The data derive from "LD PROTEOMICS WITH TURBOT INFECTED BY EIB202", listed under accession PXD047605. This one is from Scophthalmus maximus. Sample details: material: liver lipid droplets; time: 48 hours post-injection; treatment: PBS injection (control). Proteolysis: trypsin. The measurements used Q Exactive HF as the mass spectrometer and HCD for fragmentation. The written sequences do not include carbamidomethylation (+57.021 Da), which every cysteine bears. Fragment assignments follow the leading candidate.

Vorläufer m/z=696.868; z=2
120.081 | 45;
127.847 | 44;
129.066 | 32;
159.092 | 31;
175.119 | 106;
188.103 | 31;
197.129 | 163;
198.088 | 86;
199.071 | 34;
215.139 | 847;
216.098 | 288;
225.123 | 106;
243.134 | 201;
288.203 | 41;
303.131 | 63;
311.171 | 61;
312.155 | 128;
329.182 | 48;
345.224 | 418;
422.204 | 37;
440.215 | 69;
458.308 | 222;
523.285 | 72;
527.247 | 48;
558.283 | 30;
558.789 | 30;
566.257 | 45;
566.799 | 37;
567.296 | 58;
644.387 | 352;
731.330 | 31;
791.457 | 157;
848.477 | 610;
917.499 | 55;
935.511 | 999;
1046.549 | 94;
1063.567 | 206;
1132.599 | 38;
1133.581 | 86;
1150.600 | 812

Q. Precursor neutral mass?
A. 1391.721 Da, from (m/z − 1.00728) × 2.

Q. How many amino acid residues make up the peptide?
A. A total of 12 residues.

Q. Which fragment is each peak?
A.
| m/z | ion |
|---|---|
| 175.119 | y1 +R |
| 288.203 | y2 +L |
| 345.224 | y3 +G |
| 458.308 | y4 +I |
| 644.387 | y5 +W |
| 791.457 | y6 +F |
| 848.477 | y7 +G |
| 935.511 | y8 +S |
| 1063.567 | y9 +Q |
| 1150.600 | y10 +S |
| 243.134 | b2 +EI |
| 917.499 | y8-H2O |
| 1046.549 | y9-NH3 |
| 523.285 | y9-H2O++ |
| 1132.599 | y10-H2O |
| 1133.581 | y10-NH3 |
| 566.799 | y10-H2O++ |
| 225.123 | b2-H2O |
| 312.155 | b3-H2O |
| 440.215 | b4-H2O |
| 527.247 | b5-H2O |
| 731.330 | b7-H2O |
| 215.139 | a2 |
| 188.103 | int SQ-CO |
| 198.088 | int SQ-H2O |
| 216.098 | int SQ |
| 303.131 | int SQS |
| 311.171 | int ISQ-H2O |
| 329.182 | int ISQ |
| 120.081 | F immonium |
| 159.092 | W immonium |

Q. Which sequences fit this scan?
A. EISQSGFWIGLR
Confidence: secure

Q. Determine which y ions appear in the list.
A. y1, y2, y3, y4, y5, y6, y7, y8, y9 and y10.

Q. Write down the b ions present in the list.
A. b2.

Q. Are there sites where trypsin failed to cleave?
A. There are none.

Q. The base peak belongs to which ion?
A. The peak at m/z 935.511 is assigned to y8, which represents the last 8 residues (SGFWIGLR), charge 1+.